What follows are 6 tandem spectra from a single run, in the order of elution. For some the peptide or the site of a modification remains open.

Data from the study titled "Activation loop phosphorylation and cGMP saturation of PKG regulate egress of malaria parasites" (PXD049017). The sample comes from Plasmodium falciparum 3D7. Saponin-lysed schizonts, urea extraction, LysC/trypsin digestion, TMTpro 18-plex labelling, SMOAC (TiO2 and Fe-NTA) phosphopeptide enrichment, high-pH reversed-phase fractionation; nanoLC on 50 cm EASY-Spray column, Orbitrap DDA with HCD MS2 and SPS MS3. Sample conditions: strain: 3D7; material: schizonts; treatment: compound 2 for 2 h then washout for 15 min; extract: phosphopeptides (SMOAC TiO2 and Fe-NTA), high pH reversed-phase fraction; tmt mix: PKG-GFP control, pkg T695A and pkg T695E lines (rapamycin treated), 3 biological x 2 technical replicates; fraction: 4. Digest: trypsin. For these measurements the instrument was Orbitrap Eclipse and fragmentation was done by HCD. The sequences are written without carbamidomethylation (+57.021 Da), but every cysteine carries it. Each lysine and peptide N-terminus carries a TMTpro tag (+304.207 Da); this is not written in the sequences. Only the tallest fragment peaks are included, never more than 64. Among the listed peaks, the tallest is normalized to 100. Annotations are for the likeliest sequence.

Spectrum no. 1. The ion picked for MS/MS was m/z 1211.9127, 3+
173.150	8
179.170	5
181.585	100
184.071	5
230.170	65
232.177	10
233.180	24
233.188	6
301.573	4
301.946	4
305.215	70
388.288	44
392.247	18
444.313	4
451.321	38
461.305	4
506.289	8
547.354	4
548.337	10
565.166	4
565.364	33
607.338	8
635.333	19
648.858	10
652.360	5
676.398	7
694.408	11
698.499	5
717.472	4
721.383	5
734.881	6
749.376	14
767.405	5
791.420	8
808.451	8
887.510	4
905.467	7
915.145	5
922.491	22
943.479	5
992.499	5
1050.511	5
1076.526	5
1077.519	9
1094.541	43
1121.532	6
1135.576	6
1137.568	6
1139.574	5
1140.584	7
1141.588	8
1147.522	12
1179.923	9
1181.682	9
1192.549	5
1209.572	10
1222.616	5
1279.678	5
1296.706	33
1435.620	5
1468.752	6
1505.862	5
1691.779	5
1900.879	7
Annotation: y1 = 451.321 | y2 = 565.364 | y3 = 694.408 | y4 = 808.451 | y5 = 922.491 | y7 = 1094.541 | b1 = 392.247 | b2 = 506.289 | b3 = 635.333 | b4 = 749.376 | b5 = 1181.682 | b6 = 1296.706 | b6 2+ = 648.858 | b8 = 1468.752 | b8 2+ = 734.881 | y2-H2O = 547.354 | y2-NH3 = 548.337 | y3-H2O = 676.398 | y4-NH3 = 791.420 | y5-NH3 = 905.467 | y7-H2O = 1076.526 | y7-NH3 = 1077.519 | b6-NH3 = 1279.678 | a3 = 607.338 | a4 = 721.383 | intact tag = 305.215
Potential peptides:
1. SNENKN(deam)GDS(ph)DENKNGDNNENK	90%
Monoisotopic mass: 3632.7334 Da; Protein: THUMP domain-containing protein (PF3D7_1249100, Q8I4U3); Position in protein: 232-252

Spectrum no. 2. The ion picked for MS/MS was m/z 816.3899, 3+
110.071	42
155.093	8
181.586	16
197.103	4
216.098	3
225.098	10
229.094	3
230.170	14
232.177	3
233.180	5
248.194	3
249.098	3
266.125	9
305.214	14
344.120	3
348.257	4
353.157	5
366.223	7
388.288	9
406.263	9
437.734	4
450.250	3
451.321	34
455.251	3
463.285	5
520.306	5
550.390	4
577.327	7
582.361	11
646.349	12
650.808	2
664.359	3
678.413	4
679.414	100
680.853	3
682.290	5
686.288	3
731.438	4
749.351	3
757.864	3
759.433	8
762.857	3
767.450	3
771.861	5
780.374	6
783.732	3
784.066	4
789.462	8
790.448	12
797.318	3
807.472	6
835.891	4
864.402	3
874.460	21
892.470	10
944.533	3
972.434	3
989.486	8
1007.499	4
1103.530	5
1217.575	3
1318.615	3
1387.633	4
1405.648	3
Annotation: y1 = 451.321 | y2 = 582.361 | y3 = 679.414 | y4 = 807.472 | y5 = 944.533 | b1 = 406.263 | b2 = 463.285 | b3 = 520.306 | b4 = 577.327 | b5 = 664.359 | b7 = 892.470 | b8 = 1007.499 | y4-H2O = 789.462 | y4-NH3 = 790.448 | b5-H2O = 646.349 | b6-H2O = 759.433 | b7-H2O = 874.460 | b8-H2O = 989.486 | b9-H2O = 1103.530 | b10-H2O = 1217.575 | b11-H3PO4 = 1318.615 | b12-H3PO4 = 1405.648 | b13-H3PO4 2+ = 771.861 | b14-H3PO4 2+ = 835.891 | p-H3PO4 3+ = 783.732 | SH-CO internal = 197.103 | SH internal = 225.098 | NN internal = 229.094 | HQ internal = 266.125 | N(deam)NN internal = 344.120 | SHQ internal = 353.157 | imm(H) = 110.071 | intact tag = 305.214 | p-H3PO4 3+ 13C = 784.066
Potential peptides:
1. TGGGSLDN(deam)NNT(ph)SHQPMK	80%
2. anything else	20%

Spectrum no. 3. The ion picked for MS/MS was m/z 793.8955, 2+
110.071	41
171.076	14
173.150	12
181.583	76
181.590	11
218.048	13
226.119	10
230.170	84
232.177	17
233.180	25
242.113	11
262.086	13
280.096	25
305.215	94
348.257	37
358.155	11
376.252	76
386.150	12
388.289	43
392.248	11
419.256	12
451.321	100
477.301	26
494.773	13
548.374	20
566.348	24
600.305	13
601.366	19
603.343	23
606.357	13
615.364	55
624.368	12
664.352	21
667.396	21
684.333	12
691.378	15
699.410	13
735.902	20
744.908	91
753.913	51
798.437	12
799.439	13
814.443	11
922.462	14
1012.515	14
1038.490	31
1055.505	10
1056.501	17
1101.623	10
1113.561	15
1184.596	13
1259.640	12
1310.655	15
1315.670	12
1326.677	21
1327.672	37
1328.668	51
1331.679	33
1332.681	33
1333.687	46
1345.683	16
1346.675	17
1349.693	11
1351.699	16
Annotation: y1 = 451.321 | y2 = 566.348 | y3 = 667.396 | y4 = 798.437 | b1 = 376.252 | b2 = 477.301 | b4-H3PO4 = 603.343 | b7-H3PO4 = 922.462 | a1 = 348.257 | intact tag = 305.215 | y4 13C = 799.439
Potential peptides:
1. ATGS(ph)SMTDK at M+1	70%
2. ATGSS(ph)MTDK at M+1	25%
Protein: Major facilitator superfamily-related transporter, putative (PF3D7_0914700, Q8I305); Position in protein: 258-266

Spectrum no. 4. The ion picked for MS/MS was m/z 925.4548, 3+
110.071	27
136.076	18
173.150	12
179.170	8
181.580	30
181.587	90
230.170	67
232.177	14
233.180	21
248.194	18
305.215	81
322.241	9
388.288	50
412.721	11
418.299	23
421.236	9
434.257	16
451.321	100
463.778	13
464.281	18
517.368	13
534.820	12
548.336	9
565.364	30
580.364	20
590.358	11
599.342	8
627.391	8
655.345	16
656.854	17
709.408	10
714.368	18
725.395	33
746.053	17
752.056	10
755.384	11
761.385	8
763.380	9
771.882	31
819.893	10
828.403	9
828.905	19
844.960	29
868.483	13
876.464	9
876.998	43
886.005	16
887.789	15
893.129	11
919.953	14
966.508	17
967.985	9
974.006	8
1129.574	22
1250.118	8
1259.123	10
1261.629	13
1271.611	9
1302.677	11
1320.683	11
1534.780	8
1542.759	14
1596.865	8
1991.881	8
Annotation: y1 = 451.321 | y2 = 565.364 | y3 = 725.395 | b1 = 434.257 | b2 = 590.358 | b6 2+ = 534.820 | b7 2+ = 599.342 | b8 2+ = 656.854 | b9 2+ = 714.368 | b10 = 1542.759 | b10 2+ = 771.882 | b11 2+ = 828.905 | y2-NH3 = 548.336 | b3-H2O = 709.408 | b4-H2O 2+ = 412.721 | b10-NH3 2+ = 763.380 | b11-H2O 2+ = 819.893 | b13-H3PO4 2+ = 919.953 | imm(H) = 110.071
Potential peptides:
1. ERHN(deam)IIEDDDNIS(ph)LCNK	90%
Monoisotopic mass: 2773.3239 Da; Protein: Chloroquine resistance marker protein (PF3D7_1343800, C0H5G6); Position in protein: 2385-2401

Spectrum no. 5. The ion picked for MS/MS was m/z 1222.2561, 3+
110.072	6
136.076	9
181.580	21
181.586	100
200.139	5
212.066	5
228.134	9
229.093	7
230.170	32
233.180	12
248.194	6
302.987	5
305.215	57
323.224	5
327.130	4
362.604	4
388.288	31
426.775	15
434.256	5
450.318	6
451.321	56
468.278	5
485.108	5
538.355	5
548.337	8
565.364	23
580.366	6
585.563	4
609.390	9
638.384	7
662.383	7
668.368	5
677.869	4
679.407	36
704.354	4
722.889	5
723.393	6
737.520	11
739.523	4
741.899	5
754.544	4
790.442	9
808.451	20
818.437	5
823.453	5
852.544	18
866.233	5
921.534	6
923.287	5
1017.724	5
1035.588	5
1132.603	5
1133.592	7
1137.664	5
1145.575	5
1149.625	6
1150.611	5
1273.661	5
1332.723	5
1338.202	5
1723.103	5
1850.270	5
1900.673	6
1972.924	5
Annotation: y1 = 451.321 | y2 = 565.364 | y3 = 679.407 | y4 = 808.451 | y5 = 921.534 | y6 = 1035.588 | y7 = 1149.625 | b1 = 737.520 | b2 = 852.544 | b2 2+ = 426.775 | b4 = 1133.592 | y2-NH3 = 548.337 | y3-NH3 = 662.383 | y4-H2O = 790.442 | y7-NH3 = 1132.603 | y9-NH3 = 1332.723 | y10-H2O 2+ = 723.393 | intact tag = 305.215
Potential peptides:
1. KDS(ph)NTS(ph)EQLNNSNNSLNNLENNK at M+1	25%
2. KDS(ph)NTSEQLNNS(ph)NNSLNNLENNK at M+1	15%
3. KDSNTSEQLNNS(ph)NNS(ph)LNNLENNK at M+1	10%
4. KDS(ph)NTSEQLNNSNNS(ph)LNNLENNK at M+1	10%
5. anything else	40%

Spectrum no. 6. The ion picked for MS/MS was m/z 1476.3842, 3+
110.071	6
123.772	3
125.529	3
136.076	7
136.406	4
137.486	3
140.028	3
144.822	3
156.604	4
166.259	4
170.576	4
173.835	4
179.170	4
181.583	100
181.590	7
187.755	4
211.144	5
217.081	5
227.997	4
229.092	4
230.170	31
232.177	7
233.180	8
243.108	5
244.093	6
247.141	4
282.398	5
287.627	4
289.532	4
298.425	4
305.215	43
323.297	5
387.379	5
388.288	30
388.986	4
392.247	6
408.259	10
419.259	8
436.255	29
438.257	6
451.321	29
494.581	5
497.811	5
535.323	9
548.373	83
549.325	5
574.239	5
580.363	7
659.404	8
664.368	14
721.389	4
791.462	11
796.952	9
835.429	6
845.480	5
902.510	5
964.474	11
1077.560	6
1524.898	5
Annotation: y1 = 451.321 | y2 = 548.373 | y4 = 791.462 | b1 = 436.255 | b2 = 535.323 | b3 = 664.368 | b4 = 721.389 | b5 = 835.429 | b6 = 964.474 | b7 = 1077.560 | y3-H2O = 659.404 | b9-H3PO4 2+ = 796.952 | b10-H3PO4 2+ = 845.480 | a1 = 408.259 | intact tag = 305.215
Potential peptides:
1. MVEGNEIKT(ph)PIIQSEMDNNDQENSTQNEPK at M+2	45%
2. MVEGNEIKT(ph)PIIQSEMDN(deam)NDQENSTQNEPK at M+1	10%
3. MVEGNEIKT(ph)PIIQSEMDNN(deam)DQENSTQNEPK at M+1	10%
4. MVEGNEIKT(ph)PIIQSEMDNNDQEN(deam)STQNEPK at M+1	10%
5. anything else	25%